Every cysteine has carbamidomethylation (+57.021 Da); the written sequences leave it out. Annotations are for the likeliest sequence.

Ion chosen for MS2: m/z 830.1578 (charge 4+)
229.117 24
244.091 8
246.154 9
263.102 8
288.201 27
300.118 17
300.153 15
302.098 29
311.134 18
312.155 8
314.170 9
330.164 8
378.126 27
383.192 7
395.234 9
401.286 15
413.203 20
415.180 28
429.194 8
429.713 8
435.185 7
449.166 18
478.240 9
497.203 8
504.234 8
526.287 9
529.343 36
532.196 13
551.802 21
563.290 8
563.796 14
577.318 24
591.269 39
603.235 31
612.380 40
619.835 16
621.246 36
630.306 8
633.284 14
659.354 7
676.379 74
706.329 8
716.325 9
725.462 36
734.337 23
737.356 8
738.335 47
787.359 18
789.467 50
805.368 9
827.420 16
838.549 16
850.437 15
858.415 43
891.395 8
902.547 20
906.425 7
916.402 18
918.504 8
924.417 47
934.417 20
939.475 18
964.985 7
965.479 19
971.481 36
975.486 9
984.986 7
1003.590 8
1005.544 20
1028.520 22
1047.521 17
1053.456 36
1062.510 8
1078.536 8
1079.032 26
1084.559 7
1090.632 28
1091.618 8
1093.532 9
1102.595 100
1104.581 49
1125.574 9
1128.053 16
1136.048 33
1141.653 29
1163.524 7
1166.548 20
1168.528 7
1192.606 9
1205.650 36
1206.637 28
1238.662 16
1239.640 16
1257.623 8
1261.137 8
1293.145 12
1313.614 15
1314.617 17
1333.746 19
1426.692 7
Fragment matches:
288.20  y2
401.29  y3
529.34  y4
676.38  y5
789.47  y6
395.23  y6^2+
902.55  y7
1003.59  y8
1090.63  y9
1205.65  y10
1333.75  y11
971.48  y16^2+
1078.54  y18^2+
1136.05  y19^2+
1192.61  y20^2+
435.19  b4
621.25  b6
734.34  b7
805.37  b8
934.42  b9
612.38  y5-64
659.35  y5-17
725.46  y6-64
838.55  y7-64
1141.65  y10-64
939.48  y16-64^2+
532.20  b5-18
603.24  b6-18
716.33  b7-18
787.36  b8-18
916.40  b9-18
300.15  int(DAI)
302.10  int(DDA)
312.16  int(LDT-18)
314.17  int(IAE)
330.16  int(LDT)
378.13  int(FDD)
415.18  int(DDAI)
429.19  int(AELD)
449.17  int(AFDD)
Peptide candidates:
1. TAFDDAIAELDTLNEDSYKDSTLIM(+15.99)QLLR	99%
Modifications: oxidation on M25; Chemical formula: C143H229N35O53S; Theoretical neutral mass: 3316.6021 Da; Precursor mass error: +0.0 ppm; Bonds covered: 18 of 28; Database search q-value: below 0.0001; Protein's organism: Mus musculus; Observed mass: 3316.602 Da
Probably mixed in: GHHVAQLDPLGILDADLDSFVPSDLITTIDK, charge 4, m/z 829.68; its peaks: y5 577.32, b6 630.31, b8 858.42, y8 918.50, y9 1005.54, y10 1102.60, b11 1125.57, b12 1238.66

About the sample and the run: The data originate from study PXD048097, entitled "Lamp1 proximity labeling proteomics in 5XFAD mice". The sample was taken from Mus musculus. Sample conditions: treatment: proximity labeling with Lamp1 bait. Cleavage enzyme: trypsin. Data were collected with HCD fragmentation on Q Exactive.